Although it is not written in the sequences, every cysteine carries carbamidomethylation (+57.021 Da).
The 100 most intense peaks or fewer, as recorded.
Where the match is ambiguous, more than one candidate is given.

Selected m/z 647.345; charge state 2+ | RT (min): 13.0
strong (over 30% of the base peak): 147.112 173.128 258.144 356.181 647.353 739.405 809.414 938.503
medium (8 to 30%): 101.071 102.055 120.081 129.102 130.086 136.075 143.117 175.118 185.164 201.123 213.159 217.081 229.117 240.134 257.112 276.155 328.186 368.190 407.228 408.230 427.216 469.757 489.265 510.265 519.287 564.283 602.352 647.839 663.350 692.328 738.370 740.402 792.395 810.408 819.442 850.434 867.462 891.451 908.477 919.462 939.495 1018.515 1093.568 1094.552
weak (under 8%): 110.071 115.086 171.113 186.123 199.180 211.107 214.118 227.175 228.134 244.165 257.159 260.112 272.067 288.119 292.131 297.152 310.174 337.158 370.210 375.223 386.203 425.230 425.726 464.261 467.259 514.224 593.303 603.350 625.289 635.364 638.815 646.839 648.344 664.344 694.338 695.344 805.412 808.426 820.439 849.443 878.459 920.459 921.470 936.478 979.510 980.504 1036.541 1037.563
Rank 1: SLGGAVAIDTAYR - confident
Elemental formula: C56H92N16O19 | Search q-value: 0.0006 | From protein: AB hydrolase-1 domain-containing protein (DDB_G0289671, Q54H73) | Residues: 160-172 | Organism: Dictyostelium discoideum | Precursor neutral mass: 1292.675 Da | Order taken from the database: S1-L2, T10-Y12
Interpreted peaks: 136.075: imm. Y; 173.128: a2; 175.118: y1; 201.123: b2; 228.134: internal LGG; 240.134: b3-H2O; 258.144: b3; 288.119: internal DTA; 297.152: b4-H2O; 368.190: b5-H2O; 386.203: b5; 467.259: b6-H2O; 510.265: y4; 625.289: y5; 738.370: y6; 792.395: y7-NH3; 809.414: y7; 867.462: b10-H2O; 891.451: y8-NH3; 908.477: y8; 938.503: b11-H2O; 979.510: y9; 1018.515: y10-H2O; 1036.541: y10; 1093.568: y11

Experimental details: Organisms in this study: Dictyostelium discoideum and Salmonella enterica subsp. enterica serovar Typhimurium str. 14028S. Experimental condition: fraction: gel slice 1. Protease for the digest: trypsin. MS instrument: Q Exactive | fragmentation: HCD.